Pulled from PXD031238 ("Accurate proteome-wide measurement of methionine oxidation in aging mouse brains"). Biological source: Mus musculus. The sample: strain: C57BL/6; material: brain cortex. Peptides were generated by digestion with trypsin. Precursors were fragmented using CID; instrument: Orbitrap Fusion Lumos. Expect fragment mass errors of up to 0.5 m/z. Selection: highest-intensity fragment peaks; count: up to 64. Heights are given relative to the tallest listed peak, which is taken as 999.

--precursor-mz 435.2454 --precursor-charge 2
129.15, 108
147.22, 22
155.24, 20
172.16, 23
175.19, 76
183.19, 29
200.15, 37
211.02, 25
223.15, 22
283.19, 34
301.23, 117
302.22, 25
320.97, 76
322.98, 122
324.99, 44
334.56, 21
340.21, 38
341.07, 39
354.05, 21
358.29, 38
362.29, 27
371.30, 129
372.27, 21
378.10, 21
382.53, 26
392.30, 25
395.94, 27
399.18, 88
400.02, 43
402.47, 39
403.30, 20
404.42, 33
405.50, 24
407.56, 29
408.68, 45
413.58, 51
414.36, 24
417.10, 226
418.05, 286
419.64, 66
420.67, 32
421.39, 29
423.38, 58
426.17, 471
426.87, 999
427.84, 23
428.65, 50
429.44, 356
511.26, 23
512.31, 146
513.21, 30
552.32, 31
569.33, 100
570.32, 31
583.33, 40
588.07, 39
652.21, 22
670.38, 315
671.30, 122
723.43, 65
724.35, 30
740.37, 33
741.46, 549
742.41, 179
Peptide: KASAPNPGK
Assignment confidence: 99%
Elemental formula: C37H64N12O12; Backbone bonds with an ion: 6 of 8; From protein: RasGAP-activating-like protein 1 (Rasal1, Q9Z268); Position in protein: 669-677
What each peak is: 129.15 y1-H2O, 147.22 y1, 172.16 a2, 183.19 b2-NH3, 200.15 b2, 283.19 y3-H2O, 301.23 y3, 340.21 b4-H2O, 358.29 b4, 371.30 y8^2, 426.17 prec-H2O^2, 512.31 y5, 513.21 y5+i, 552.32 b6-NH3, 569.33 b6, 570.32 b6+i, 583.33 y6, 670.38 y7, 671.30 y7+i, 741.46 y8, 742.41 y8+i